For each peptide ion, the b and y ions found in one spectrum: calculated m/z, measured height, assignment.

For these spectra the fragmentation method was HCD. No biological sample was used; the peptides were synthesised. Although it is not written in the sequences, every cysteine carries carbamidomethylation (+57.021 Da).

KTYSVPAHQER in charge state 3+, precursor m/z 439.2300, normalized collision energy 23
mass=594.294, height=100 y10^2
mass=543.770, height=64 y9^2
mass=737.369, height=57 y6
mass=369.188, height=47 y6^2
mass=432.220, height=21 y3
mass=579.314, height=19 b5
mass=462.238, height=18 y8^2
mass=285.143, height=17 y4^2
mass=569.279, height=14 y4
mass=175.119, height=11 y1
mass=418.722, height=10 y7^2
mass=923.469, height=10 y8
mass=747.404, height=9 b7
mass=442.735, height=8 b8^2
mass=571.285, height=8 b10^2
mass=640.316, height=7 y5
mass=230.150, height=6 b2
mass=480.245, height=3 b4

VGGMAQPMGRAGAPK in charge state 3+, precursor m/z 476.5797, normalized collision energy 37
mass=884.477, height=100 y9
mass=442.742, height=22 y9^2
mass=244.166, height=17 y2
mass=214.119, height=12 b3
mass=157.097, height=11 b2
mass=787.424, height=9 y8
mass=641.308, height=8 b7
mass=1012.536, height=8 y10
mass=656.384, height=7 y7
mass=147.113, height=6 y1
mass=542.290, height=3 y11^2
mass=664.832, height=3 y14^2
mass=1083.573, height=3 y11
mass=315.203, height=1 y3

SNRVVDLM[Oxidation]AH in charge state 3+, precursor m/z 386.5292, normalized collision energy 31
mass=156.077, height=100 y1
mass=358.183, height=99 b3
mass=457.252, height=91 b4
mass=227.114, height=55 y2
mass=602.260, height=48 y5
mass=671.347, height=40 b6
mass=374.149, height=37 y3
mass=487.233, height=25 y4
mass=179.595, height=14 b3^2
mass=556.320, height=9 b5
mass=701.329, height=9 y6
mass=202.082, height=6 b2
mass=229.130, height=6 b4^2
mass=244.120, height=6 y4^2
mass=478.753, height=6 y8^2
mass=535.774, height=5 y9^2
mass=784.431, height=4 b7
mass=278.664, height=2 b5^2

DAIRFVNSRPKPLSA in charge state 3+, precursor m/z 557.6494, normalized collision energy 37
mass=642.862, height=100 b11^2
mass=177.087, height=48 y2
mass=747.931, height=26 b13^2
mass=530.288, height=21 b9^2
mass=187.071, height=10 b2
mass=456.257, height=10 b4
mass=603.325, height=10 b5
mass=691.389, height=10 b12^2
mass=702.393, height=7 b6
mass=387.224, height=6 y4
mass=578.815, height=6 b10^2
mass=612.372, height=4 y6
mass=791.447, height=4 b14^2
mass=816.436, height=4 b7
mass=300.155, height=3 b3
mass=428.256, height=3 y8^2
mass=742.938, height=3 y13^2
mass=485.277, height=2 y9^2
mass=608.346, height=2 y11^2
mass=302.166, height=1 b5^2

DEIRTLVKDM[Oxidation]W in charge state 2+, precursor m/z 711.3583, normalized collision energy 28
mass=827.462, height=100 b7
mass=589.324, height=71 y9^2
mass=609.313, height=71 b10^2
mass=955.557, height=71 b8
mass=352.133, height=43 y2
mass=535.796, height=43 b9^2
mass=595.254, height=43 y4
mass=1070.584, height=43 b9
mass=467.159, height=29 y3
mass=653.845, height=29 y10^2
mass=728.394, height=29 b6
mass=694.323, height=14 y5

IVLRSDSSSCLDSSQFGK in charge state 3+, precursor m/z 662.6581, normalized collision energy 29
mass=768.352, height=100 y7
mass=653.325, height=64 y6
mass=881.436, height=50 y8
mass=945.500, height=32 b9
mass=1105.531, height=29 b10
mass=887.407, height=27 y16^2
mass=858.468, height=24 b8
mass=351.203, height=23 y3
mass=204.134, height=20 y2
mass=213.160, height=19 b2
mass=147.113, height=18 y1
mass=566.293, height=17 y5
mass=771.436, height=14 b7
mass=1041.467, height=14 y9
mass=936.941, height=12 y17^2
mass=684.404, height=10 b6
mass=240.134, height=8 y4^2
mass=521.237, height=6 y9^2
mass=441.222, height=5 y8^2
mass=553.269, height=5 b10^2
mass=818.386, height=5 b15^2

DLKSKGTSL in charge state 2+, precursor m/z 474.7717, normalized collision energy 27
mass=417.258, height=100 y8^2
mass=592.330, height=49 y6
mass=720.425, height=42 y7
mass=360.716, height=34 y7^2
mass=219.134, height=15 y2
mass=409.224, height=12 b8^2
mass=132.102, height=9 y1
mass=730.409, height=9 b7
mass=229.118, height=8 b2
mass=505.298, height=4 y5
mass=572.340, height=4 b5
mass=817.441, height=4 b8
mass=357.213, height=3 b3
mass=365.708, height=2 b7^2
mass=377.203, height=2 y4
mass=444.245, height=2 b4

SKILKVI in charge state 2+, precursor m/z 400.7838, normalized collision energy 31
mass=216.134, height=100 b2
mass=132.102, height=68 y1
mass=359.265, height=67 y3
mass=329.218, height=57 b3
mass=472.349, height=39 y4
mass=442.302, height=36 b4
mass=585.433, height=31 y5
mass=231.170, height=30 y2
mass=570.397, height=19 b5
mass=669.466, height=17 b6
mass=357.268, height=15 y6^2
mass=335.237, height=9 b6^2
mass=285.702, height=3 b5^2
mass=713.528, height=3 y6

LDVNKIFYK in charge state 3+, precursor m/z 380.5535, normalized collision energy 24
mass=513.785, height=100 y8^2
mass=456.271, height=34 y7^2
mass=812.466, height=23 y6
mass=406.737, height=19 y6^2
mass=457.245, height=18 y3
mass=570.325, height=17 b5
mass=147.113, height=11 y1
mass=229.118, height=11 b2
mass=698.424, height=11 y5
mass=310.176, height=10 y2
mass=342.208, height=1 b6^2
mass=349.715, height=1 y5^2

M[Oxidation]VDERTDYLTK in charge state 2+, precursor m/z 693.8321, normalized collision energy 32
mass=248.160, height=100 y2
mass=863.356, height=61 b7
mass=1026.420, height=56 b8
mass=147.113, height=46 y1
mass=1139.504, height=45 b9
mass=1140.553, height=31 y9
mass=513.267, height=29 y8^2
mass=524.308, height=26 y4
mass=1240.551, height=15 b10
mass=361.245, height=12 y3
mass=432.182, height=11 b7^2
mass=1025.526, height=10 y8
mass=570.780, height=8 y9^2
mass=247.111, height=6 b2
mass=362.138, height=6 b3

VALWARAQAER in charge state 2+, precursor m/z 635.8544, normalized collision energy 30
mass=175.119, height=100 y1
mass=171.113, height=91 b2
mass=1096.590, height=76 b10
mass=801.433, height=59 y7
mass=284.197, height=55 b3
mass=987.512, height=54 y8
mass=730.395, height=44 y6
mass=550.802, height=33 y9^2
mass=574.294, height=32 y5
mass=448.759, height=28 b8^2
mass=1100.596, height=27 y9
mass=967.547, height=13 b9
mass=896.510, height=12 b8
mass=494.260, height=11 y8^2
mass=541.313, height=11 b5
mass=586.320, height=11 y10^2
mass=697.414, height=11 b6
mass=503.257, height=7 y4
mass=304.162, height=4 y2
mass=375.199, height=4 y3
mass=470.276, height=4 b4

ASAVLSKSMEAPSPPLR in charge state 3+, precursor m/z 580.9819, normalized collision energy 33
mass=666.393, height=100 y6
mass=482.309, height=52 y4
mass=333.700, height=31 y6^2
mass=569.341, height=28 y5
mass=241.658, height=24 y4^2
mass=737.430, height=20 y7
mass=1084.546, height=20 y10
mass=159.076, height=11 b2
mass=329.182, height=11 b4
mass=706.882, height=11 y13^2
mass=866.473, height=11 y8
mass=230.114, height=10 b3
mass=385.256, height=10 y3
mass=650.340, height=9 y12^2
mass=997.514, height=8 y9
mass=175.119, height=6 y1
mass=606.824, height=6 y11^2
mass=756.416, height=6 y14^2
mass=1004.508, height=6 b10
mass=442.266, height=5 b5
mass=791.935, height=5 y15^2
mass=744.425, height=4 b8
mass=1075.545, height=3 b11
mass=1299.673, height=3 y12
mass=369.219, height=2 y7^2
mass=875.466, height=2 b9
mass=1212.641, height=2 y11
mass=657.393, height=1 b7